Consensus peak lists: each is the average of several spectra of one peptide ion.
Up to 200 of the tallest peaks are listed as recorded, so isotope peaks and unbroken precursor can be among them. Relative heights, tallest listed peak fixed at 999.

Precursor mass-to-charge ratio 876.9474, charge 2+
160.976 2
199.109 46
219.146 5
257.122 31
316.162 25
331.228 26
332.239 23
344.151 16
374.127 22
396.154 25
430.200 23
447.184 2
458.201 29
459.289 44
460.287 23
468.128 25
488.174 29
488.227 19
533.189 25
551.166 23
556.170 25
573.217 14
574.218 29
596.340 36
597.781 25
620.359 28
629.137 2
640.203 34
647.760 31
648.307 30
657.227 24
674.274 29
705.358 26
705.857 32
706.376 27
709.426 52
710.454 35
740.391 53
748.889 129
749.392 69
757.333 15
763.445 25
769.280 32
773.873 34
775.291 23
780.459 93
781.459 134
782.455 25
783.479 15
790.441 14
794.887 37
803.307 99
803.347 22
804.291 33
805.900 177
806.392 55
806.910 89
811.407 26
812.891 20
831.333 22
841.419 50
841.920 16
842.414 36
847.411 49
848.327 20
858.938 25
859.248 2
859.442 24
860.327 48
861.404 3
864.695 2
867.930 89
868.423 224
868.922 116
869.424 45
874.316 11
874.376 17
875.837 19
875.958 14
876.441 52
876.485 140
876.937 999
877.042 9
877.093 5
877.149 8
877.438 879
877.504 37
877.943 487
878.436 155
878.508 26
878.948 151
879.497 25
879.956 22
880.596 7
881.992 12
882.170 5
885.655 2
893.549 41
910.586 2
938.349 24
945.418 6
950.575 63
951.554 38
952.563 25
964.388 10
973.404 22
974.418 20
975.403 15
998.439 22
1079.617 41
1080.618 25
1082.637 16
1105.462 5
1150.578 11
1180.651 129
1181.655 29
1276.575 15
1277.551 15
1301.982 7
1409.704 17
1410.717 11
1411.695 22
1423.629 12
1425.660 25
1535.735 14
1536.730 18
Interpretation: AANSNDTEGIALHQLAK
Probability correct: 99%
PTMs: none; Formula: C73H121N23O27; Calculated monoisotopic mass: 1751.8802 Da; Share of listed intensity explained: 47%; Order taken from the database: A16-K17
Peak labels: 257.122: b3; 316.162: a4; 331.228: y3; 344.151: b4; 430.200: a5; 458.201: b5; 459.289: y4; 460.287: y4 iso1; 573.217: b6; 596.340: y5; 657.227: b7-NH3; 674.274: b7; 705.358: y13++; 705.857: y13++ iso1; 709.426: y6; 748.889: y14++; 749.392: y14++ iso1; 763.445: y7-NH3; 780.459: y7; 794.887: b16-H2O++; 803.307: b8; 805.900: y15++; 806.392: y15++ iso1; 841.419: y16++; 841.920: y16++ iso1; 860.327: b9; 867.930: prec-H2O++; 868.423: prec-NH3++; 868.922: prec-NH3++ iso1; 869.424: prec-NH3++ iso2; 876.937: prec++; 893.549: y8; 945.418: a10; 950.575: y9; 973.404: b10; 974.418: b10 iso1; 1079.617: y10; 1080.618: y10 iso1; 1180.651: y11; 1181.655: y11 iso1; 1276.575: b13-H2O; 1277.551: b13-NH3; 1409.704: y13; 1410.717: y13 iso1; 1535.735: b15; 1536.730: b15 iso1

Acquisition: The sample originates from Zea mays. Fragmentation by CID.